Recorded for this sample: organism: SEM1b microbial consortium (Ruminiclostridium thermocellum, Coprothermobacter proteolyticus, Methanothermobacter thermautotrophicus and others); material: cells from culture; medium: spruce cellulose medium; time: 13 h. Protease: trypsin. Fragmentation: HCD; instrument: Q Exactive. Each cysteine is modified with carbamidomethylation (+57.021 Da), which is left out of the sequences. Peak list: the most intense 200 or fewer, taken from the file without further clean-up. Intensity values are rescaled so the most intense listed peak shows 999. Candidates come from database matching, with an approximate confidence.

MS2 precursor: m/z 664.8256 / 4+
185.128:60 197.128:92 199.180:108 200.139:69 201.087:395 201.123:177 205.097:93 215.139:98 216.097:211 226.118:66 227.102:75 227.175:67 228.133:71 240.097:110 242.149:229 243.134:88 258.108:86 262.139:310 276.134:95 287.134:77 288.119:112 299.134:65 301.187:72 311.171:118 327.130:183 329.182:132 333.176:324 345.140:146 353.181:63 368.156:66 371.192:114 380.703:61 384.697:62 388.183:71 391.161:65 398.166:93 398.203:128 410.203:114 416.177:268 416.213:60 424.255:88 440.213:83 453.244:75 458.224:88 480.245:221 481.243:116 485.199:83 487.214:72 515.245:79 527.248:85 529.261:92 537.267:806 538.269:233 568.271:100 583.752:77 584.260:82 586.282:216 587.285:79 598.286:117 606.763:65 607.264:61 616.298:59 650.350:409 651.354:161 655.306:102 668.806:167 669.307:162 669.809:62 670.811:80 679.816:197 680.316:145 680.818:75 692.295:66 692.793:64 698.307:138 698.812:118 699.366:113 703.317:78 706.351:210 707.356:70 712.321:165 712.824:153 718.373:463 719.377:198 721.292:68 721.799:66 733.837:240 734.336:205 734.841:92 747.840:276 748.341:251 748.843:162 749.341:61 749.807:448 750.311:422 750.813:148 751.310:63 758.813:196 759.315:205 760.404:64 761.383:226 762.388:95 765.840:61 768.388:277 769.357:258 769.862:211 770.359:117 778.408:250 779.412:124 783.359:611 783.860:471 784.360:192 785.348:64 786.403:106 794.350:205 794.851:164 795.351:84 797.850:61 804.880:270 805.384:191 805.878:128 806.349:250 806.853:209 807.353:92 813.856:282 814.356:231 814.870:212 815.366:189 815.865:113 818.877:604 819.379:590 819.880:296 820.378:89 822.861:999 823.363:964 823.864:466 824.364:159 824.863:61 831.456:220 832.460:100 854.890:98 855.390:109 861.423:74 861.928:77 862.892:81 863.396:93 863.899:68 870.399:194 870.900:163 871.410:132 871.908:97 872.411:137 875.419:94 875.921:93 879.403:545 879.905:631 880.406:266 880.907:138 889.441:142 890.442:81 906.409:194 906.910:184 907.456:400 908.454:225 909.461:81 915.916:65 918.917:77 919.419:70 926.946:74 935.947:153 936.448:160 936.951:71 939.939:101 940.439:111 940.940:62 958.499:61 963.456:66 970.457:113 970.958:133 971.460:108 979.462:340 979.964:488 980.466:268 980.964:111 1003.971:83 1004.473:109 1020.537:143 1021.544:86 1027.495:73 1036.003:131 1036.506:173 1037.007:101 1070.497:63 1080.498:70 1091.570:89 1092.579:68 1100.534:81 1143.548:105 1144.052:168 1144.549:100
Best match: AVAESGAISIIGGGDSAAAIEQLGFADK plus a calcium ion in place of two protons (+37.947 Da), site not determined [strong]
Source protein: Phosphoglycerate kinase (pgk, A3DBQ0)
Residues: 341-368
Precursor neutral mass: 2655.273 Da
Fragment ions:
185.128  internal AI
199.180  internal II-CO
201.087  internal AE
201.123  internal IS
205.097  internal GF
215.139  internal IE-CO
216.097  internal SGA
227.175  internal II
228.133  internal IGG
240.097  internal EQ-H2O
242.149  b3
243.134  internal IE
258.108  internal EQ
262.139  y2
276.134  internal GFA
288.119  internal AES
329.182  internal SGAI
333.176  y3
345.140  internal AESG
353.181  b4-H2O
371.192  b4
380.703  y7-H2O^2+
391.161  internal GFAD
440.213  b5-H2O
458.224  b5
480.245  y4
515.245  b6
537.267  y5
538.269  y5 iso1
568.271  b7-H2O
586.282  b7
587.285  b7 iso1
650.350  y6
651.354  y6 iso1
699.366  b8
760.404  y7-H2O
761.383  y7-NH3
762.388  y7-NH3 iso1
765.840  y15^2+
768.388  b9-H2O
778.408  y7
779.412  y7 iso1
785.348  y16-H2O^2+
786.403  b9
794.350  y16^2+
794.851  y16^2+ iso1
795.351  y16^2+ iso2
813.856  y17-H2O^2+
814.356  y17-H2O^2+ iso1
822.861  y17^2+
823.363  y17^2+ iso1
823.864  y17^2+ iso2
824.364  y17^2+ iso3
870.399  y18-H2O^2+
870.900  y18-H2O^2+ iso1
879.403  y18^2+
879.905  y18^2+ iso1
880.406  y18^2+ iso2
880.907  y18^2+ iso3
889.441  y8-H2O
890.442  y8-H2O iso1
907.456  y8
908.454  y8 iso1
909.461  y8 iso2
926.946  y19-H2O^2+
935.947  y19^2+
936.448  y19^2+ iso1
936.951  y19^2+ iso2
970.457  y20-H2O^2+
970.958  y20-H2O^2+ iso1
971.460  y20-H2O^2+ iso2
979.462  y20^2+
979.964  y20^2+ iso1
980.466  y20^2+ iso2
980.964  y20^2+ iso3
1020.537  y9
1021.544  y9 iso1
1027.495  y21-NH3^2+
1036.003  y21^2+
1036.506  y21^2+ iso1
1037.007  y21^2+ iso2
1091.570  y10
1092.579  y10 iso1
1143.548  y24^2+
1144.052  y24^2+ iso1
1144.549  y24^2+ iso2